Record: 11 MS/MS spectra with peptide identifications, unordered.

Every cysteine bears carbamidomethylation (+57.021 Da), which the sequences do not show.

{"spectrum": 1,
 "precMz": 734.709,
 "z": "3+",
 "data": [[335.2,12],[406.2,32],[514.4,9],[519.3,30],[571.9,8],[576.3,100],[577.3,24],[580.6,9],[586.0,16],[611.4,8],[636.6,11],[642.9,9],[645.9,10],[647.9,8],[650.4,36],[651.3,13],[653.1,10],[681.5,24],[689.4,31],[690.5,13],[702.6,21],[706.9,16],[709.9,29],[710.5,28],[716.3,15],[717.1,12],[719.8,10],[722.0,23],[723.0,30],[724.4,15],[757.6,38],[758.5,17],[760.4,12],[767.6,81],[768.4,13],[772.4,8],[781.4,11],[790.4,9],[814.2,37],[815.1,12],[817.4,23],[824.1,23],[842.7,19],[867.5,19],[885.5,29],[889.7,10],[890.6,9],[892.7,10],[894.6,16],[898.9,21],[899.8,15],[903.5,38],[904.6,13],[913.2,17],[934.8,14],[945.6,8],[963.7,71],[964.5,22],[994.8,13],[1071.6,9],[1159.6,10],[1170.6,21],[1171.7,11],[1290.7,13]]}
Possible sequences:
* TLSIDEMLPAVSQGAIGIACR - high, 99%
Backbone bonds with an ion: 14 of 20
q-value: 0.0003
Order not shown by the fragments: T1-L2, S3-I4, D5-M7, P9-A10, C20-R21
Explained peaks:
  335.2 y2+
  406.2 y3+
  519.3 y4+
  576.3 y5+
  577.3 y5+ M+1
  586.0 b11++
  650.4 y13++
  689.4 y6+
  690.5 y6+ M+1
  706.9 y14++
  722.0 b14++
  757.6 b15++
  760.4 y7+
  772.4 y15++ or b7-H2O+
  790.4 b7+
  814.2 b16++
  817.4 y8+
  842.7 b17++
  885.5 b8-H2O+ or y17-H2O++
  894.6 y17++
  898.9 b18++
  903.5 b8+
  904.6 b8+ M+1
  934.8 b19++
  945.6 y9+
  994.8 y19++
  1071.6 b10+
  1170.6 b11+
  1171.7 b11+ M+1

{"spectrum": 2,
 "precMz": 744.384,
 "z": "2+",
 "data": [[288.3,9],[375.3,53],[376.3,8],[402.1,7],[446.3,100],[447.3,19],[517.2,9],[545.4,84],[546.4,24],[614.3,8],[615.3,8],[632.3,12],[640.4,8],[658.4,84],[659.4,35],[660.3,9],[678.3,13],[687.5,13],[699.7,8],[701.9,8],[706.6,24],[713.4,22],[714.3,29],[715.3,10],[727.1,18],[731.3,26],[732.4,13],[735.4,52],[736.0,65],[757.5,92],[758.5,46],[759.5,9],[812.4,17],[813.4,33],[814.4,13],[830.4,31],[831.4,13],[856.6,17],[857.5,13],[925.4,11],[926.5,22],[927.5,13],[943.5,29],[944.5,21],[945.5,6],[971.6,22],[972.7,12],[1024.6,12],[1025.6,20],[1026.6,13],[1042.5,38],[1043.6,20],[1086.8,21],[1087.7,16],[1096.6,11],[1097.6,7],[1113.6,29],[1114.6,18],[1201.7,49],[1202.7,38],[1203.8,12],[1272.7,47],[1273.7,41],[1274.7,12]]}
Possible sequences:
* NTADDDVVIVASLR - high, 99%
Backbone bonds with an ion: 12 of 13
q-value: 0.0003
Order not shown by the fragments: L13-R14
Explained peaks:
  288.3 y2+
  375.3 y3+
  376.3 y3+ M+1
  402.1 b4+
  446.3 y4+
  447.3 y4+ M+1
  517.2 b5+
  545.4 y5+
  546.4 y5+ M+1
  614.3 b6-H2O+
  632.3 b6+
  640.4 y6-H2O+
  658.4 y6+
  659.4 y6+ M+1
  687.5 y13++
  713.4 b7-H2O+
  714.3 b7-NH3+
  715.3 b7-NH3+ M+1
  731.3 b7+
  732.4 b7+ M+1
  735.4 precursor-H2O++
  757.5 y7+
  758.5 y7+ M+1
  812.4 b8-H2O+
  813.4 b8-NH3+
  814.4 b8-NH3+ M+1
  830.4 b8+
  831.4 b8+ M+1
  856.6 y8+
  925.4 b9-H2O+
  926.5 b9-NH3+
  927.5 b9-NH3+ M+1
  943.5 b9+
  944.5 b9+ M+1
  971.6 y9+
  972.7 y9+ M+1
  1024.6 b10-H2O+
  1025.6 b10-NH3+
  1026.6 b10-NH3+ M+1
  1042.5 b10+
  1043.6 b10+ M+1
  1086.8 y10+
  1087.7 y10+ M+1
  1096.6 b11-NH3+
  1097.6 b11-NH3+ M+1
  1113.6 b11+
  1114.6 b11+ M+1
  1201.7 y11+
  1202.7 y11+ M+1
  1272.7 y12+
  1273.7 y12+ M+1

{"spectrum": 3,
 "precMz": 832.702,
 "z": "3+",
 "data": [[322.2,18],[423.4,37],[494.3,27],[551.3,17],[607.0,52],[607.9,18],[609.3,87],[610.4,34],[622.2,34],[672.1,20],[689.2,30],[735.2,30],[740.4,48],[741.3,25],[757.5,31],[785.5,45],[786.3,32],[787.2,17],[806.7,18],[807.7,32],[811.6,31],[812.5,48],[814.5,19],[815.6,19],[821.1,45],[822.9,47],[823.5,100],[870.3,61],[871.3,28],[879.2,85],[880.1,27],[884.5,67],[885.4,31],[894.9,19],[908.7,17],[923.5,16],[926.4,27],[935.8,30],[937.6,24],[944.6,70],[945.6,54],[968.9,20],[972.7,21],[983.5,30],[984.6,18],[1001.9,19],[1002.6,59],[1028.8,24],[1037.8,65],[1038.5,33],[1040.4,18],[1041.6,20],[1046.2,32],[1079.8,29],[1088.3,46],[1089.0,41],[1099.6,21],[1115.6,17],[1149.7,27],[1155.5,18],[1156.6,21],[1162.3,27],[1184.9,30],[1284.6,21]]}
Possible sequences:
* HDANIAYVSQLEDGGDAMDATFR - high, 99%
Backbone bonds with an ion: 16 of 22
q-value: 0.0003
Order not shown by the fragments: H1-I5, S9-Q10, F22-R23
Explained peaks:
  322.2 y2+
  423.4 y3+
  494.3 y4+
  551.3 b5+
  607.0 b11++
  609.3 y5+
  610.4 y5+ M+1
  622.2 b6+
  740.4 y6+
  741.3 y6+ M+1
  757.5 b14++
  785.5 b7+
  811.6 y7+
  879.2 b17++
  884.5 b8+
  885.4 b8+ M+1
  926.4 y8+
  944.6 b18++
  983.5 y9+
  984.6 y9+ M+1
  1001.9 b19++
  1037.8 b20++
  1040.4 y10+
  1088.3 b21++
  1099.6 b10+
  1155.5 y11+
  1284.6 y12+

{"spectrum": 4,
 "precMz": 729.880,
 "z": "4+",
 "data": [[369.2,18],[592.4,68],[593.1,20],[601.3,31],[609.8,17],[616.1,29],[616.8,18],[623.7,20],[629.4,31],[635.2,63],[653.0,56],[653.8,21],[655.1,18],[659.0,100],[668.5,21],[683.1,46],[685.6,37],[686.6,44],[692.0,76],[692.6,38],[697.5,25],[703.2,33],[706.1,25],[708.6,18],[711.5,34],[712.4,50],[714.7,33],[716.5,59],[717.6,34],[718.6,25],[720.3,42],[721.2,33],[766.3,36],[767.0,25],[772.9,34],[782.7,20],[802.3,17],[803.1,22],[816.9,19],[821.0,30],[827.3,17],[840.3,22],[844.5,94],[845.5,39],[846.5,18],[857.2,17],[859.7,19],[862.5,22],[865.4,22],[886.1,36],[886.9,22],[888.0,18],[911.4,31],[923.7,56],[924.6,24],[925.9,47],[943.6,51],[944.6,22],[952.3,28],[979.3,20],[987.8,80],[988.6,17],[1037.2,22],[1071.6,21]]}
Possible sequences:
* KPALKPAAAGTEPTAAGANGAGAVQDPTAAGGK - high, 99%
Backbone bonds with an ion: 8 of 32
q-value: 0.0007
Order not shown by the fragments: K1-A15, A16-N19, G20-A21, P27-K33
Explained peaks:
  601.3 y7+
  635.2 b22+++ or b6+
  659.0 b23+++
  692.0 b24+++
  703.2 b15++
  716.5 y8+
  717.6 y8+ M+1
  772.9 b26+++
  844.5 y9+
  845.5 y9+ M+1
  859.7 b19++
  923.7 b21++
  943.6 y10+
  944.6 y10+ M+1
  952.3 b22++
  987.8 b23++
  1037.2 b24++
  1071.6 y12+

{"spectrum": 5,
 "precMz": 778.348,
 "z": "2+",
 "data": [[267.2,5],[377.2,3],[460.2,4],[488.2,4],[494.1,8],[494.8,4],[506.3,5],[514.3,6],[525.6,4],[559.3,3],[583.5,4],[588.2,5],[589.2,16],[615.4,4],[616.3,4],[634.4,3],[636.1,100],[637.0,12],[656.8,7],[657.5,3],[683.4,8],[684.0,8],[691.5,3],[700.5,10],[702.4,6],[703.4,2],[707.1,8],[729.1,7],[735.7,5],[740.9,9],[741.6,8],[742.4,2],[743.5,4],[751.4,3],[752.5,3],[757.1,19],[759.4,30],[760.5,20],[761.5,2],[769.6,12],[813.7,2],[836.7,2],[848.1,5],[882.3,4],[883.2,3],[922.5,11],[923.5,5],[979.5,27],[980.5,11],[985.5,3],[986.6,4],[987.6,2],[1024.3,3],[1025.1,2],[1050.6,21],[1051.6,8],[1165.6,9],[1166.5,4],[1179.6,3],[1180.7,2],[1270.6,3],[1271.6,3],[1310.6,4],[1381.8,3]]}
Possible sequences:
* VGSFDAGYGSTHMAR - high, 99%
Backbone bonds with an ion: 12 of 14
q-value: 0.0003
Order not shown by the fragments: S3-F4, A14-R15
Explained peaks:
  377.2 y3+
  488.2 b5-H2O+
  506.3 b5+
  514.3 y4+
  559.3 b6-H2O+
  583.5 y11++
  615.4 y5+
  634.4 b7+
  700.5 y13++
  702.4 y6+
  703.4 y6+ M+1
  729.1 y14++
  759.4 y7+
  769.6 precursor-H2O++
  922.5 y8+
  979.5 y9+
  980.5 y9+ M+1
  1050.6 y10+
  1051.6 y10+ M+1
  1165.6 y11+
  1166.5 y11+ M+1
  1179.6 b12+
  1180.7 b12+ M+1
  1310.6 b13+

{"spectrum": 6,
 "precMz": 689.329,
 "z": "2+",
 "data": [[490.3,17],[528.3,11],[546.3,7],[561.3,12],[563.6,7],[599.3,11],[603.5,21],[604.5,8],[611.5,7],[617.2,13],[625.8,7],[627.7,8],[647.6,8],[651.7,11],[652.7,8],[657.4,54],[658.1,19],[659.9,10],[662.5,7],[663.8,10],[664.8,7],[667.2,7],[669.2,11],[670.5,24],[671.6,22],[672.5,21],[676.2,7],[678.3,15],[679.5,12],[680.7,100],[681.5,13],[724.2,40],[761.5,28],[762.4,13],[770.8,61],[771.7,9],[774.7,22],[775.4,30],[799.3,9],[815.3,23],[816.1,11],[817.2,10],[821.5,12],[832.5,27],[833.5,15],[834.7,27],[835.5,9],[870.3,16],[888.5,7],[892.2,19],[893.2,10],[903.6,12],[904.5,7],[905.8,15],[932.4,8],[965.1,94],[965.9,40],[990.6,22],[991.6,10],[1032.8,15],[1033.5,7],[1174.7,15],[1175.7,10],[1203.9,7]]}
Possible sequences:
* TASGASAAAEASAGAGK - high, 99%
Backbone bonds with an ion: 8 of 16
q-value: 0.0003
Order not shown by the fragments: T1-A2, S3-A5, A9-E10, S12-A15, G16-K17
Explained peaks:
  490.3 y6+
  528.3 b7-H2O+
  546.3 b7+
  561.3 y7+
  599.3 b8-H2O+
  603.5 y15++
  617.2 b8+
  680.7 precursor-H2O++
  761.5 y9+
  762.4 y9+ M+1
  832.5 y10+
  833.5 y10+ M+1
  888.5 b11+
  903.6 y11+
  904.5 y11+ M+1
  990.6 y12+
  991.6 y12+ M+1
  1174.7 b15+
  1175.7 b15+ M+1

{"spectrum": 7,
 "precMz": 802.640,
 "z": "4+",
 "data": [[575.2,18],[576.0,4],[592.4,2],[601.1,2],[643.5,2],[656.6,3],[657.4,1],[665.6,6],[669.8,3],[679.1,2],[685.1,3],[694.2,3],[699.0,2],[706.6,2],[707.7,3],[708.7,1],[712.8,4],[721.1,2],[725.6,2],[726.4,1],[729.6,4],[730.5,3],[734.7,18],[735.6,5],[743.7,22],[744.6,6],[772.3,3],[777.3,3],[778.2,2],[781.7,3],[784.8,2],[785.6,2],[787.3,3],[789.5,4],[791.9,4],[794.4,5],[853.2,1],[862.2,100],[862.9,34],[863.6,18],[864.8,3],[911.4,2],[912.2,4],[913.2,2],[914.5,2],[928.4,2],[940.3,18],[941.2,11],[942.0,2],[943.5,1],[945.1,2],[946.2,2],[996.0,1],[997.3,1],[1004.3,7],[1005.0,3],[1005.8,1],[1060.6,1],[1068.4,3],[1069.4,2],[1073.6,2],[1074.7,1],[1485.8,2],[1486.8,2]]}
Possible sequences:
* AKAEATAEATEQQGVPGSGAAAAEQQKPNPSGR - fairly high, 90%
Backbone bonds with an ion: 8 of 32
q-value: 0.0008
Order not shown by the fragments: A1-A7, A9-Q12, G17-S18, G19-R33
Explained peaks:
  575.2 y18+++
  643.5 b7+
  734.7 b15-H2O++
  743.7 b15++
  772.3 b8+
  791.9 b16++
  862.2 y18++
  863.6 b18++
  911.4 y19++
  940.3 y20++
  1004.3 y21++

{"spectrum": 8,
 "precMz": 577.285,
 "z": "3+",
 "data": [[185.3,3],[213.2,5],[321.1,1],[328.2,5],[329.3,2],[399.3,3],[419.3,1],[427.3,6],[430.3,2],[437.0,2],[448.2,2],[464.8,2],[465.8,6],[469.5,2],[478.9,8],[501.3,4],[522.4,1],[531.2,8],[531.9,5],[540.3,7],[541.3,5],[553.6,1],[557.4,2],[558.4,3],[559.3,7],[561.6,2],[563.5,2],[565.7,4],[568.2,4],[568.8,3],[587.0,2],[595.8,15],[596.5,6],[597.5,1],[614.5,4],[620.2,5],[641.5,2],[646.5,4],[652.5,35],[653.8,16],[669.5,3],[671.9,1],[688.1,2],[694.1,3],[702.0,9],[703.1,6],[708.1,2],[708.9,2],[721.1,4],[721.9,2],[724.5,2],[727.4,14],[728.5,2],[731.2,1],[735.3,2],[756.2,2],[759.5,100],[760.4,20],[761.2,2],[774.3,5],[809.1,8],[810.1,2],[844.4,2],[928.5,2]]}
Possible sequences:
* IVDVLEMRPNDASDR - high, 99%
Backbone bonds with an ion: 8 of 14
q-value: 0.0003
Order not shown by the fragments: P9-R15
Explained peaks:
  185.3 a2+
  213.2 b2+
  328.2 b3+
  399.3 a4+
  427.3 b4+
  430.3 y4-H2O+
  465.8 y8++
  478.9 b8++
  531.2 y9++
  540.3 b5+
  595.8 y10++
  652.5 y11++
  669.5 b6+
  702.0 y12++
  759.5 y13++
  774.3 y7+
  809.1 y14++

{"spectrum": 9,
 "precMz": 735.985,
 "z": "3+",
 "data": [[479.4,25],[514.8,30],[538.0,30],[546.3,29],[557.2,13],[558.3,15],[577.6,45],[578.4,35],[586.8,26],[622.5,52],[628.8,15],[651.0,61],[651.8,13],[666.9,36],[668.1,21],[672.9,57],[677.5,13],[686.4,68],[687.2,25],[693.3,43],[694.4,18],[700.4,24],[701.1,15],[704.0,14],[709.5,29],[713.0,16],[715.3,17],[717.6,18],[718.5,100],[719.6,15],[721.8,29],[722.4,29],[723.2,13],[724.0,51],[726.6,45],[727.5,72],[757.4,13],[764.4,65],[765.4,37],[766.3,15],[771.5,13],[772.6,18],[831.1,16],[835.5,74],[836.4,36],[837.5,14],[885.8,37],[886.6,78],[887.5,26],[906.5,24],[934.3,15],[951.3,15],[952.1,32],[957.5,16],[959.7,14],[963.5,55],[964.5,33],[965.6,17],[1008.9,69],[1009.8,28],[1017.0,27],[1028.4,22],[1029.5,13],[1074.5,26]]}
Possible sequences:
* M[Oxidation]CVSTYQAASGAGAAAM[Oxidation]EELR - high, 99%
Backbone bonds with an ion: 10 of 20
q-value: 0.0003
Order not shown by the fragments: M1-A8, E18-R21
Explained peaks:
  546.3 y4+
  558.3 b10++
  586.8 b11++
  622.5 b12++
  651.0 b13++
  677.5 b14-H2O++
  686.4 b14++
  693.3 y5+
  694.4 y5+ M+1
  713.0 b15-H2O++
  757.4 b16++
  764.4 y6+
  765.4 y6+ M+1
  831.1 b17++
  835.5 y7+
  836.4 y7+ M+1
  886.6 b18-H2O++ or b7+
  906.5 y8+
  957.5 b8+
  963.5 y9+
  964.5 y9+ M+1
  1028.4 b9+
  1029.5 b9+ M+1

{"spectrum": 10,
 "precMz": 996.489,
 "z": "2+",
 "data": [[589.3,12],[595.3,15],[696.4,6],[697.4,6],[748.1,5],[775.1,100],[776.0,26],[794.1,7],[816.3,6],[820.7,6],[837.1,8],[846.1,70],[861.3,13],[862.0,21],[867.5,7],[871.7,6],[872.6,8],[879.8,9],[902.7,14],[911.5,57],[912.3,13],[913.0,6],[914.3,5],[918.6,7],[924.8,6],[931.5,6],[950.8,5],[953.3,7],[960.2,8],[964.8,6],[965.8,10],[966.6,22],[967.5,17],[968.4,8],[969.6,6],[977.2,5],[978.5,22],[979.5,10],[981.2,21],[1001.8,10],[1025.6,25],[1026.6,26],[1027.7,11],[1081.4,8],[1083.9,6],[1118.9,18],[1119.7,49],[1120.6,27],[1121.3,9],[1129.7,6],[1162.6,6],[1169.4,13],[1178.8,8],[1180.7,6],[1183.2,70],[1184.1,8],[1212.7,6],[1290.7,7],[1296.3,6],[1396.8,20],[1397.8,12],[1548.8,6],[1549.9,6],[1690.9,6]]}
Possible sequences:
* GMIPFGVQHGTFLTTEEK - fairly high, 90%
Backbone bonds with an ion: 6 of 17
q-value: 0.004
Order not shown by the fragments: G1-M2, P4-V7, G10-T11, F12-K18
Explained peaks:
  589.3 y5-H2O+
  837.1 y15-H2O++
  846.1 y15++
  867.5 y7+
  902.7 y16++
  1025.6 y9+
  1162.6 y10+
  1290.7 y11+
  1690.9 y15+

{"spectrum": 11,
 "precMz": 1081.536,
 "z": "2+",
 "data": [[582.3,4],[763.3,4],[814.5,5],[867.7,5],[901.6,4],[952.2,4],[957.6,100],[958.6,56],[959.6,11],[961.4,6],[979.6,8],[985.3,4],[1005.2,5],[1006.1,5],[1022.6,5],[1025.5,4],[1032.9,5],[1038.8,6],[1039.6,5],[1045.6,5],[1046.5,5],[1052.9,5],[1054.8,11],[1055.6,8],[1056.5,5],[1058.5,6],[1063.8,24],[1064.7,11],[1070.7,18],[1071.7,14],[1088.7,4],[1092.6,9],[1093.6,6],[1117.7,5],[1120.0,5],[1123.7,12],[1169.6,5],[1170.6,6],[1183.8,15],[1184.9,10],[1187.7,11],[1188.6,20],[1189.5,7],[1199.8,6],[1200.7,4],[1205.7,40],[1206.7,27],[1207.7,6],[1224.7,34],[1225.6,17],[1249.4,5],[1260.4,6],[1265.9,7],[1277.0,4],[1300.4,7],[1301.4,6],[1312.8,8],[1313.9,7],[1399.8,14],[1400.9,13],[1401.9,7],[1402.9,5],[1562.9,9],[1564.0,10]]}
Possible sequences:
* NPESTAYSELLPQWTAAGVK - fairly high, 90%
Backbone bonds with an ion: 6 of 19
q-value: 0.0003
Order not shown by the fragments: N1-A6, P12-K20
Explained peaks:
  582.3 b6-H2O+
  763.3 b7+
  957.6 y9+
  958.6 y9+ M+1
  961.4 b9-H2O+
  979.6 b9+
  1070.7 y10+
  1071.7 y10+ M+1
  1092.6 b10+
  1093.6 b10+ M+1
  1183.8 y11+
  1184.9 y11+ M+1
  1187.7 b11-H2O+
  1188.6 b11-NH3+
  1189.5 b11-NH3+ M+1
  1205.7 b11+
  1206.7 b11+ M+1
  1312.8 y12+
  1313.9 y12+ M+1
  1399.8 y13+
  1400.9 y13+ M+1
  1562.9 y14+
  1564.0 y14+ M+1

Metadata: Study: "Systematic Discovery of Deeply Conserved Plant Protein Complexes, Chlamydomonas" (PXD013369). Source species: Chlamydomonas reinhardtii. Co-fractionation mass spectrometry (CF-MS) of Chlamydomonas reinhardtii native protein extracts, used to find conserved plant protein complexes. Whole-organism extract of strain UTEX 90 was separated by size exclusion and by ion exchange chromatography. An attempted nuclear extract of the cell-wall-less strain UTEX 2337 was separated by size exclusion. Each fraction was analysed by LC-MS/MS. Native lysis (liquid N2 grinding, freeze-thaw, NP40 buffer, sonication) or CelLytic PN nuclear extraction; SEC (BioSep-SEC-s4000) or mixed-bed ion exchange (PolyWAX-PolyWAX-PolyCAT); trypsin digestion (SP3 or in solution); C18 desalting; 75 min topspeed CID LC-MS/MS on Orbitrap Fusion or Fusion Lumos. Conditions of this sample: run type: fraction series; strain: UTEX 2337 (cell wall-less); material: whole cells; extract: nuclear extract (CelLytic PN kit); method: size exclusion fractionation (BioSep-SEC-s4000), Orbitrap Fusion; fraction: 34. The sample was digested using trypsin. Fragment m/z values are accurate only to about 0.5.